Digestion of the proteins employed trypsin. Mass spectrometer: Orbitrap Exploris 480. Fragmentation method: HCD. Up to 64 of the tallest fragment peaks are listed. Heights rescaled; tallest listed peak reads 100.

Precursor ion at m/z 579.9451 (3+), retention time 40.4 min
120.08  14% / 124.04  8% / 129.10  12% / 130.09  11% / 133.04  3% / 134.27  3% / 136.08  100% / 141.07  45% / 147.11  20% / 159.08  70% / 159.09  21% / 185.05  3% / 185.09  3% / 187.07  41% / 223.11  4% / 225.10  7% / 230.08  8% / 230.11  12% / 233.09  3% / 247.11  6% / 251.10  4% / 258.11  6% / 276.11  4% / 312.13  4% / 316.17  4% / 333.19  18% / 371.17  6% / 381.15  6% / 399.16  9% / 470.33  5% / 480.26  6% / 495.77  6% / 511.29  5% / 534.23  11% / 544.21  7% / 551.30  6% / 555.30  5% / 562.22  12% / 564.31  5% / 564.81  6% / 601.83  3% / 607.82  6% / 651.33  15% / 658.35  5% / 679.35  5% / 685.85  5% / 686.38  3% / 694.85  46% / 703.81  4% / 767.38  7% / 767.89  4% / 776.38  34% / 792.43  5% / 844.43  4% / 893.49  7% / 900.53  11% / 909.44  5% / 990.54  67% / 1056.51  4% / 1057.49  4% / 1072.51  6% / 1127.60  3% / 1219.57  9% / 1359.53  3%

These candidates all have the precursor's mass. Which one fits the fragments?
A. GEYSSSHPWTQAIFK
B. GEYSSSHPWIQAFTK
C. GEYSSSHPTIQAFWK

GEYSSSHPTIQAFWK (C).

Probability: 99%
Fragment matches: 120.08 -> immonium F, 129.10 -> y1-H2O, 130.09 -> y1-NH3, 136.08 -> immonium Y, 147.11 -> y1, 159.08 -> a2, 159.09 -> immonium W, 187.07 -> b2, 223.11 -> internal-YS-CO, 225.10 -> internal-SH, 233.09 -> internal-YS-H2O, 251.10 -> internal-YS, 312.13 -> internal-SSH, 316.17 -> y2-NH3, 333.19 -> y2, 399.16 -> internal-SSSH, 480.26 -> y3, 495.77 -> y8^2, 511.29 -> internal-PTIQA, 551.30 -> y4, 555.30 -> y9-H2O^2, 564.31 -> y9^2, 564.81 -> y9^2 iso1, 607.82 -> y10^2, 651.33 -> y11^2, 658.35 -> internal-PTIQAF, 679.35 -> y5, 685.85 -> y12-H2O^2, 694.85 -> y12^2, 767.38 -> y13-H2O^2, 776.38 -> y13^2, 792.43 -> y6, 893.49 -> y7, 990.54 -> y8, 1127.60 -> y9